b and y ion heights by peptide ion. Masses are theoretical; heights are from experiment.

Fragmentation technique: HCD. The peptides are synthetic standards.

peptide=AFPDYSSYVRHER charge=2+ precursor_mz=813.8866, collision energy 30
175.119 280 y1
219.113 70 b2
304.162 20 y2
441.220 60 y3
517.262 40 y8 2+
598.794 999 y9 2+
662.309 20 b11 2+
704.834 649 y11 2+
778.368 80 y12 2+
946.485 20 y7
1033.517 30 y8
1186.553 30 b10
1408.660 60 y11
1452.654 130 b12

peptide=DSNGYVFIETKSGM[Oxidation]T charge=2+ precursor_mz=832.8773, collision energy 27
120.066 30 y1
203.066 40 b2
267.101 50 y2
317.109 40 b3
324.122 20 y3
374.131 410 b4
411.154 40 y4
537.194 290 b5
539.249 210 y5
636.262 210 b6
640.297 380 y6
769.340 639 y7
783.331 100 b7
882.424 430 y8
896.415 50 b8
1029.492 999 y9
1128.561 509 y10
1291.624 90 y11
1348.645 70 y12

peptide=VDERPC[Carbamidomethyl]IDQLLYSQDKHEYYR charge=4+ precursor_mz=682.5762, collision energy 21
448.225 83 y6 2+
493.224 166 b8 2+
501.246 166 y3
557.253 333 b9 2+
613.283 250 y9 2+
613.795 583 b10 2+
670.337 166 b11 2+
694.815 999 y10 2+
751.357 916 y11 2+
751.869 749 b12 2+
807.899 333 y12 2+
838.401 250 y19 3+
871.928 166 y13 2+
876.743 250 y20 3+
929.442 83 y14 2+
1113.499 83 b9